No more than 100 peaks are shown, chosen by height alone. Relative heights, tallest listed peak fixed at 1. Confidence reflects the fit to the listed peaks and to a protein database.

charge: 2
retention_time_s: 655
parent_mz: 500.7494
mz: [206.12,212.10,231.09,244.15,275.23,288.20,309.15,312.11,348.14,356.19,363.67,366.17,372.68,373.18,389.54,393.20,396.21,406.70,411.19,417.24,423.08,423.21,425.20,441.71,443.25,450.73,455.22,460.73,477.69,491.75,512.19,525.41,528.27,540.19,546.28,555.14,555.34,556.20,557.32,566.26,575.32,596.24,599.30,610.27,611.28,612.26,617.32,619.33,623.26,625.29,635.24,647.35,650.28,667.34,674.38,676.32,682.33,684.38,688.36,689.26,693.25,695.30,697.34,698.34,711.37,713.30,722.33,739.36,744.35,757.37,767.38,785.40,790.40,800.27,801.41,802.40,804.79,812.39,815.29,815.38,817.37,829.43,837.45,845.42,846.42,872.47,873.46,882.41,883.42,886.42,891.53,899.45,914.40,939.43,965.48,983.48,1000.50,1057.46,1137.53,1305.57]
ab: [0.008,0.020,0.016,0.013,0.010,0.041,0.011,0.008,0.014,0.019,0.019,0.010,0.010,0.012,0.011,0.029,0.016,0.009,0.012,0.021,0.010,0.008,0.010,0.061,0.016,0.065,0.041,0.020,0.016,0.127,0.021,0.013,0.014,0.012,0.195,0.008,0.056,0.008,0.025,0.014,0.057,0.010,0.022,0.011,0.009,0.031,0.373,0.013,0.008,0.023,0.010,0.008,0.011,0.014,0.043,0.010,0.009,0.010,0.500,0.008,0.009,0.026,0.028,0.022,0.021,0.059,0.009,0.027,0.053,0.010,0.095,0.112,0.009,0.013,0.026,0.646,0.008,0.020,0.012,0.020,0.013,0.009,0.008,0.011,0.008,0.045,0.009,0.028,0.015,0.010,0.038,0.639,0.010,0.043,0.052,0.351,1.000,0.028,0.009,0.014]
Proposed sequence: TPNAAEEIR
Match probability: 99%
Next best: none close
PTMs: none
Formula: C41H69N13O16
Theoretical neutral mass: 999.4985 Da
Error: -14.3 ppm
Intensity explained: 67%
Organism: Periconia digitata
Stretches of unproven order: I8-R9
Fragment annotation:
y2: 288.20
y3: 417.24
y4: 546.28
y5: 617.32
y6: 688.36
y7: 802.40
y8: 899.45
b5: 455.22
b7: 713.30
y4-H2O: 528.27
y7-NH3^2: 393.20
y8-NH3: 882.41
y8-NH3^2: 441.71
b4-H2O: 366.17
b6-H2O: 566.26
b7-H2O: 695.30
precursor-H2O^2: 491.75
precursor: 1000.50
PN internal: 212.10
PNAAEE internal: 612.26
y8-NH3 M+1: 883.42

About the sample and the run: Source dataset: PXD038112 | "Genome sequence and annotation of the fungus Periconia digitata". The sample under study is from Periconia digitata. Sample details: strain: Y3 (CNCM I-4278); material: mycelium. Proteins were proteolysed with trypsin. Acquisition was done on timsTOF Pro.